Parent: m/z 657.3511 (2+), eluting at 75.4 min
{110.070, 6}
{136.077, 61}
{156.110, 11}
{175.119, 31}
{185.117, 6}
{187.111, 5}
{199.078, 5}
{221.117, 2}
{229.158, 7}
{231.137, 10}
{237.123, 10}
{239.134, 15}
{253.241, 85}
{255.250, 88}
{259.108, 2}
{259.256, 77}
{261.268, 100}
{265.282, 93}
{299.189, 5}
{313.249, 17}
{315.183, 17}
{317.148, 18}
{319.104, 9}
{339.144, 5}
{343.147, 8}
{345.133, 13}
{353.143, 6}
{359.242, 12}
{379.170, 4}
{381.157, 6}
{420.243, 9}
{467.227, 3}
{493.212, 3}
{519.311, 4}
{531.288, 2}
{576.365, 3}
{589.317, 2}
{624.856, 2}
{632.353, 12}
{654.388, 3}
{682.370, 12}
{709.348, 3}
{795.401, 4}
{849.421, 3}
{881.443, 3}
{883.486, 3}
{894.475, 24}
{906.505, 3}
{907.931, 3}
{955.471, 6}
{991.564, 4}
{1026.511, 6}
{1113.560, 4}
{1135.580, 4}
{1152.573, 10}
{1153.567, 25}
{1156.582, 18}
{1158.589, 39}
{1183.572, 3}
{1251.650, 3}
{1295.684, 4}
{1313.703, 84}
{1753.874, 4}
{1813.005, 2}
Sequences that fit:
1. (+304.21)-DVYTGDALR: confident
PTMs: a TMTpro tag on the N-terminus; Molecular formula: C51[13C]7H93N13[15N]2O19; Error: -5.4 ppm; Intensity explained: 25%; Backbone bonds with an ion: 7 of 8; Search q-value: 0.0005
Assigned peaks:
{110.070, 6} = ?
{136.077, 61} = imm(Y)
{156.110, 11} = ?
{175.119, 31} = y1
{185.117, 6} = ?
{187.111, 5} = ?
{199.078, 5} = ?
{221.117, 2} = ?
{229.158, 7} = ?
{231.137, 10} = ?
{237.123, 10} = ?
{239.134, 15} = ?
{253.241, 85} = ?
{255.250, 88} = ?
{259.108, 2} = ?
{259.256, 77} = ?
{261.268, 100} = ?
{265.282, 93} = ?
{299.189, 5} = ?
{313.249, 17} = ?
{315.183, 17} = ?
{317.148, 18} = ?
{319.104, 9} = ?
{339.144, 5} = ?
{343.147, 8} = ?
{345.133, 13} = ?
{353.143, 6} = ?
{359.242, 12} = y3
{379.170, 4} = ?
{381.157, 6} = ?
{420.243, 9} = b1
{467.227, 3} = ?
{493.212, 3} = ?
{519.311, 4} = b2
{531.288, 2} = y5
{576.365, 3} = ?
{589.317, 2} = ?
{624.856, 2} = ?
{632.353, 12} = ?
{654.388, 3} = a3
{682.370, 12} = b3
{709.348, 3} = ?
{795.401, 4} = y7
{849.421, 3} = ?
{881.443, 3} = ?
{883.486, 3} = ?
{894.475, 24} = y8
{906.505, 3} = ?
{907.931, 3} = ?
{955.471, 6} = b6
{991.564, 4} = ?
{1026.511, 6} = b7
{1113.560, 4} = ?
{1135.580, 4} = ?
{1152.573, 10} = ?
{1153.567, 25} = ?
{1156.582, 18} = ?
{1158.589, 39} = ?
{1183.572, 3} = ?
{1251.650, 3} = ?
{1295.684, 4} = ?
{1313.703, 84} = prec
{1753.874, 4} = ?
{1813.005, 2} = ?

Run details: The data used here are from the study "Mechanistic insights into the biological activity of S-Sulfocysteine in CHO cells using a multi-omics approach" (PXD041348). This one is from Cricetulus griseus. Experimental condition: run type: fraction series; strain: CHO-K1 GS; material: cells; extract: tryptic peptides, high pH reversed-phase fraction; fraction: fraction 1. Cleavage enzyme: trypsin. Data acquired on timsTOF Pro.